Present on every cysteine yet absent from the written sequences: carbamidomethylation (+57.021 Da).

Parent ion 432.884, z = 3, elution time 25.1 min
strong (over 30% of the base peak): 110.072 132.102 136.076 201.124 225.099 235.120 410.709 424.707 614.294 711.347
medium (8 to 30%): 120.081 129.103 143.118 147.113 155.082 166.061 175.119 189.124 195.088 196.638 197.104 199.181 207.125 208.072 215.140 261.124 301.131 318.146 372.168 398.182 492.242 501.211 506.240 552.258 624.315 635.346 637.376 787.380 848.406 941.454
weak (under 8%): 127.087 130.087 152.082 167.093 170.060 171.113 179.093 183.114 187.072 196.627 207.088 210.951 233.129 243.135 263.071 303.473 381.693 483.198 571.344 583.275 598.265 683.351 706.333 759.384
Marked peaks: 132.102 -> y1; 189.124 -> y2; 683.351 -> y6; 225.099 -> b2; 372.168 -> b3; 501.211 -> b4; 614.294 -> b5; 711.347 -> b6; 848.406 -> b7; 424.707 -> b7^2; 506.240 -> b8^2; 583.275 -> b10^2; 171.113 -> y2-H2O; 207.088 -> b2-H2O; 483.198 -> b4-H2O; 197.104 -> a2; 127.087 -> int(PG-CO); 155.082 -> int(PG); 207.125 -> int(PH-CO); 215.140 -> int(EL-CO); 233.129 -> int(YP-CO); 235.120 -> int(PH); 243.135 -> int(EL); 261.124 -> int(YP); 301.131 -> int(HY); 318.146 -> int(YPG); 398.182 -> int(PHY); 552.258 -> int(PHYPG); 110.072 -> immonium H; 120.081 -> immonium F; 136.076 -> immonium Y
Best hit: SHFELPHYPGL
Match confidence: 0.99
Also possible: -
PTMs: none
Calculated monoisotopic mass: 1295.6299 Da
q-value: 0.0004
From protein: Mucin-7 (MUC7, Q8TAX7)
Residues: 41-51
Observed mass: 1295.630 Da
Cleavage: one end was not made by the enzyme

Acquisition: The material is from Homo sapiens. Sample details: material: sputum. The digest was prepared with trypsin. Mass spectrometer: Q Exactive HF.